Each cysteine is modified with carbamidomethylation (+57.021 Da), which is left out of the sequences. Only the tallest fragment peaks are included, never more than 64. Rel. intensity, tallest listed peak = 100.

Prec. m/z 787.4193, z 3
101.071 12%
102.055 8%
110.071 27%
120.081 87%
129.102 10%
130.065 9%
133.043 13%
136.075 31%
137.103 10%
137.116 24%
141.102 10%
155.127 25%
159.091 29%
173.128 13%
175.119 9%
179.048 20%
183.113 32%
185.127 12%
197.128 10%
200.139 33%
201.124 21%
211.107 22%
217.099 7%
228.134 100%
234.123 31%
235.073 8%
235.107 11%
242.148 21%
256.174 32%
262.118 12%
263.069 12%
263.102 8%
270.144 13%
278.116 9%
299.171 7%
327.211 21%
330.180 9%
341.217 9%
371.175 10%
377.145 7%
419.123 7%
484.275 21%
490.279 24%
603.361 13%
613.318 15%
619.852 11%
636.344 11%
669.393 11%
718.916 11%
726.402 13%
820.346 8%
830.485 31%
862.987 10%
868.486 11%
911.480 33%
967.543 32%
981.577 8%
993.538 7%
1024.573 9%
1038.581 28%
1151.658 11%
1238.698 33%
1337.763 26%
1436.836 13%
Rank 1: INFDM(+15.99)SSLVVSLAHGAVIYATK(+8.01)
Certainty: 0.99
Other contenders: n/a
Calculated mass: 2359.2337 Da; Mass error: +1.0 ppm; Explained intensity: 71%; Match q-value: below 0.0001; Protein match: DNA-directed RNA polymerase I subunit RPA1 (POLR1A, O95602); Species: Homo sapiens; Observed mass: 2359.236 Da; Residues whose order the peaks leave open: I1-N2, F3-L8, G15-V17
Assigned peaks:
ion	m/z
y1	155.127
y2	256.174
y3	327.211
y4	490.279
y5	603.361
y8	830.485
y9	967.543
y9++	484.275
y10	1038.581
y11	1151.658
y12	1238.698
y12++	619.852
y13	1337.763
y13++	669.393
y14	1436.836
y14++	718.916
b2	228.134
y1-H2O	137.116
b2-NH3	211.107
a2	200.139
SL-CO internal	173.128
SL-H2O internal	183.113
LA internal	185.127
SL internal	201.124
NF-CO internal	234.123
M(+15.99)S internal	235.073
YA internal	235.107
NF internal	262.118
DM(+15.99) internal	263.069
FD internal	263.102
GAVI internal	341.217
NFD internal	377.145
immonium H	110.071
immonium F	120.081
immonium Y	136.075

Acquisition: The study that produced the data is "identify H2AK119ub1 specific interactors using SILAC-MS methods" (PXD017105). Species of origin: Homo sapiens. The study seeks nuclear proteins that bind specifically to nucleosomes carrying H2A lysine 119 monoubiquitination. Immobilised unmodified H2A or H2AK119ub1 mononucleosomes were incubated with SILAC light or heavy 293T nuclear extracts, and the pull-downs were combined and analysed in forward and label-swapped reverse experiments, each in duplicate. The sample: strain: HEK293T; material: nuclear extract pull-down; extract: mononucleosome pull-down, in-gel digest; bait: H2AK119ub1 mononucleosome and unmodified H2A mononucleosome mixed. Proteolytic enzyme: trypsin. The instrument was Q Exactive, and the fragmentation method was HCD.